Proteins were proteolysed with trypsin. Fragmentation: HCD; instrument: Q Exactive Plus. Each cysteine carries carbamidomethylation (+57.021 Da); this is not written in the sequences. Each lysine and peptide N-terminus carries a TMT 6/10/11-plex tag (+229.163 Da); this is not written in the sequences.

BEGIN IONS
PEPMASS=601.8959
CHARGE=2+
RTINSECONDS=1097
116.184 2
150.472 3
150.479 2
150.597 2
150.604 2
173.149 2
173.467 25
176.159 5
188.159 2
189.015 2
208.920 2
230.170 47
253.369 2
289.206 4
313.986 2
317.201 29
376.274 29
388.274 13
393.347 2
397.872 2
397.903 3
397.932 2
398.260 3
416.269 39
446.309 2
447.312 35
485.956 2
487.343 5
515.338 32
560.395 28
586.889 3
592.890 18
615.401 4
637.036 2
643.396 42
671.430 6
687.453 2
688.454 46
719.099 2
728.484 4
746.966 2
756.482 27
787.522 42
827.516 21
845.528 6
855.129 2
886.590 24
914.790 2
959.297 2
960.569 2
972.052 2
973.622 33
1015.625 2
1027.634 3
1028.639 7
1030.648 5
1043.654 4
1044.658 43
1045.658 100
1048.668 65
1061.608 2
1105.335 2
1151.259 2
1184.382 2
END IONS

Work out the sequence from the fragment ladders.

Charge 2+ and m/z 601.8959 put the neutral mass of the precursor at 1201.777 Da.

Here is the y series, read from the C-terminus and starting from water plus a proton (19.018):
y1 376.274: +357.256 = K(+229.16)
y2 447.312: +71.038 = A
y3 560.395: +113.083 = L/I
y4 688.454: +128.059 = Q
y5 787.522: +99.068 = V
y6 886.590: +99.068 = V
What remains between the final y ion and the whole peptide (MH+)? 316.19 = S with the terminal +229.16

Reading from the N-terminal end, the b series starts at a proton (1.007):
b1 317.201: +316.194 = S with the terminal +229.16
b2 416.269: +99.068 = V
b3 515.338: +99.069 = V
b4 643.396: +128.058 = Q
b5 756.482: +113.086 = L/I
b6 827.516: +71.034 = A
MH+ less water exceeds the last b ion by 357.26, corresponding to K(+229.16)

Calculated mass 1201.780 Da; matched peptide SVVQLAK. The ladders do not distinguish L from I.

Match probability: 99%
Explained peaks:
* 376.27 = y1
* 447.31 = y2
* 560.40 = y3
* 688.45 = y4
* 787.52 = y5
* 886.59 = y6
* 317.20 = b1
* 416.27 = b2
* 515.34 = b3
* 643.40 = b4
* 756.48 = b5
* 827.52 = b6
* 671.43 = y4-NH3
* 398.26 = b2-H2O
* 289.21 = a1
* 388.27 = a2
* 487.34 = a3
* 615.40 = a4
* 728.48 = a5
* 592.89 = precursor-H2O²⁺
* 230.17 = intact tag